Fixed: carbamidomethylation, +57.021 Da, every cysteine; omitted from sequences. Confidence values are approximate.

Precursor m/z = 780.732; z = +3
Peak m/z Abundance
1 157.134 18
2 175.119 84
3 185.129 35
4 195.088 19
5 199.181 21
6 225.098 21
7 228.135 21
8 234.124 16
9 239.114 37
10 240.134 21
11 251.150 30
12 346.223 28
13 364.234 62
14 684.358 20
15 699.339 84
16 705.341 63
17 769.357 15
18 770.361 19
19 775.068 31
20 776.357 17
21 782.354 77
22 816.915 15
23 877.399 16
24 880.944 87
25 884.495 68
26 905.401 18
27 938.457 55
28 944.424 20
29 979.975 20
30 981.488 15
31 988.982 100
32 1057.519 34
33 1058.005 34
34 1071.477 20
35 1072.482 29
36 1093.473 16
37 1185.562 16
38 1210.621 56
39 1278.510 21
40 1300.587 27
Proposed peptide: LLHTDGAHERPGGDATVTISHR (very likely, 90%)
Intensity explained: 55%; Taxon: Homo sapiens; Measured neutral mass: 2339.174 Da; Stretches of unproven order: G6-A7, H8-R10, P11-D14, A15-H21
Fragment ions:
* 175.119 = y1
* 199.181 = a2
* 225.098 = SH internal
* 239.114 = HT internal
* 251.150 = LH internal
* 346.223 = b3-H2O
* 364.234 = b3
* 705.341 = y20³⁺
* 816.915 = y15²⁺
* 880.944 = y17²⁺
* 884.495 = y8
* 938.457 = y18²⁺
* 979.975 = y19-H2O²⁺
* 988.982 = y19²⁺
* 1057.519 = y20²⁺
* 1210.621 = y12

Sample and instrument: Source species: Homo sapiens. HEK-293 cell proteins digested for shotgun proteomics, peptides fractionated, analysed by LC-MS/MS on a Q Exactive at high resolution. Conditions of this sample: strain: HEK-293; material: cells; method: Q Exactive shotgun LC-MS/MS. The spectra were recorded with HCD fragmentation.